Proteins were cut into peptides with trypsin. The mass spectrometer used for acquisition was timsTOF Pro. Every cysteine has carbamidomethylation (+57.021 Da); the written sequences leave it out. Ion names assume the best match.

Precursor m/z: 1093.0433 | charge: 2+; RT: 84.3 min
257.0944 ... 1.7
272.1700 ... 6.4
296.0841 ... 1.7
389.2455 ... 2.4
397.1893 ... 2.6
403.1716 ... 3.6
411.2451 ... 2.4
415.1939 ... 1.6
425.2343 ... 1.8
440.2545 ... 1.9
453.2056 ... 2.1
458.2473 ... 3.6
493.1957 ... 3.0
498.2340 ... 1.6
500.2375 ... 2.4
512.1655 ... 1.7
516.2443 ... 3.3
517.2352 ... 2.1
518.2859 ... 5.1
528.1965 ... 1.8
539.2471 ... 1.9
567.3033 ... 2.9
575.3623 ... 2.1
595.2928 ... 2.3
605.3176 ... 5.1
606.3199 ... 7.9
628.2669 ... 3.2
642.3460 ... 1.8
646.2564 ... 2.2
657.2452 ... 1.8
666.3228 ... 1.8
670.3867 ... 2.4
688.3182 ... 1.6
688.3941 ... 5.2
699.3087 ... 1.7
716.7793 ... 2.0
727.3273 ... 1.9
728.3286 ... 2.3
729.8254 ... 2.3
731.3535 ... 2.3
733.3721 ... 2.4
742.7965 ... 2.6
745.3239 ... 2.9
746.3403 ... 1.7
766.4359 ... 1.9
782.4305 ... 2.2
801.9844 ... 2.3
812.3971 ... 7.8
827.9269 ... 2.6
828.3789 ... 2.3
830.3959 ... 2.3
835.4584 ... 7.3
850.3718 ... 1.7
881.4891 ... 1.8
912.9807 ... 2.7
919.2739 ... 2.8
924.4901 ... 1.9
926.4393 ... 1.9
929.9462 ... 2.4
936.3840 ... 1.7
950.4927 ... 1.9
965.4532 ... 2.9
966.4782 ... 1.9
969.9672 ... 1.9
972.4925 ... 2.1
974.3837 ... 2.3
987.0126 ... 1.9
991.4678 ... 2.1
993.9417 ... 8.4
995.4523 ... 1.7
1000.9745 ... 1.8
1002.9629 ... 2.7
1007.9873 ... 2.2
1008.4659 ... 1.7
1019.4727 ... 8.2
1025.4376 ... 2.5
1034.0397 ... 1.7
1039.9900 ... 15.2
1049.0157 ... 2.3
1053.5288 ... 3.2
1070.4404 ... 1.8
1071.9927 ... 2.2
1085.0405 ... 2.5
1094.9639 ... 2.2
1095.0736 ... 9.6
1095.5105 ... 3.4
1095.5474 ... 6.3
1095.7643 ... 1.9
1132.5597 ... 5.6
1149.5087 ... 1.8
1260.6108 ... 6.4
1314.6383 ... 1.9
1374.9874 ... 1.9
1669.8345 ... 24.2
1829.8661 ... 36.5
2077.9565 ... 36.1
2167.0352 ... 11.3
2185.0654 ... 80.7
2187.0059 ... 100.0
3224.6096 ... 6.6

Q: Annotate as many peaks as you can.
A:
272.1700,y2 +PR
458.2473,y3 +W
605.3176,y4 +F
733.3721,y5 +Q
1019.4727,y8 +DNG
1132.5597,y9 +L
1260.6108,y10 +Q
1669.8345,y14
1829.8661,y15 +C
516.2443,b4
812.3971,b7 +PAQ
1053.5288,b9 +LQ
498.2340,b4-H2O
595.2928,b5-H2O
666.3228,b6-H2O
2185.0654,precursor

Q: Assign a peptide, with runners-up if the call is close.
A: EILCPAQLQLDNGQFWPR [0.99]

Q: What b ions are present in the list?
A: b4, b7 and b9.

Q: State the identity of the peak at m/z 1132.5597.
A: The identity of the m/z 1132.5597 peak is y9: the last 9 residues (LDNGQFWPR), charge 1+.

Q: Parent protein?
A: C3/C5 convertase (LOC113115417, A0A6P6QZQ3, Carassius auratus), residues 173 to 190 (shared; other genes: 7).

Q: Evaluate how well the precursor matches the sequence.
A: The calculated m/z is 1093.0466, so the error is -3.0 ppm.